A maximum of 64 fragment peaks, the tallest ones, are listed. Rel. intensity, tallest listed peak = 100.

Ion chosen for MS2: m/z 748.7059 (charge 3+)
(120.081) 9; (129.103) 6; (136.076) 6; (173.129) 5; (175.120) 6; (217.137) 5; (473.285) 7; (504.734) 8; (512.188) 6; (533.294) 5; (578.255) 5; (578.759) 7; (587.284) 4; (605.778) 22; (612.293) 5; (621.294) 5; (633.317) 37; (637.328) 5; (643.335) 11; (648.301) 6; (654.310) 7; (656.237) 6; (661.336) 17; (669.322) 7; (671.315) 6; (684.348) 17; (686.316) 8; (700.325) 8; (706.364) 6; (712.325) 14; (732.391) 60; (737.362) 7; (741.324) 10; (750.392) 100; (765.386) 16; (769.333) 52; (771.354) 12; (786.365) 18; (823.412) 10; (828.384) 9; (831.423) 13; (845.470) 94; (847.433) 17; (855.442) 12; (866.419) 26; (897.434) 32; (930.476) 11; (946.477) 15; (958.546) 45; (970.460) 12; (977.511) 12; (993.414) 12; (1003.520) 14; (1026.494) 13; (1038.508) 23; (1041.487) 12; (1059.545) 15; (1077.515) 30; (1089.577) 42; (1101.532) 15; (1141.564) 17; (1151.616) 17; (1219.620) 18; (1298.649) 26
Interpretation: C[+39.9949]RPDGSLKEEMILVC[+57.0215]NALR (0.70); something else (0.30)
Measured neutral mass: 2243.096 Da
Annotation: 175.120 -> y1; 473.285 -> y4; 504.734 -> b9-H2O++; 512.188 -> b4; 578.255 -> b10++; 578.759 -> b10++ 13C; 633.317 -> y5; 656.237 -> b6; 700.325 -> b12++; 732.391 -> y6; 769.333 -> b7; 845.470 -> y7; 897.434 -> b8; 958.546 -> y8; 1026.494 -> b18-H2O++; 1089.577 -> y9

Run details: The study's record names Homo sapiens and Toxoplasma gondii RH. Infected human fibroblasts were lysed in cell lysis buffer. Proteins were stacked on a NuPAGE gel and digested in-gel with trypsin. NanoLC-MS/MS used a 200 cm µPAC column, a 360-min gradient and a Q Exactive HF. Proteins were cut into peptides with trypsin. These spectra were measured on Q Exactive HF.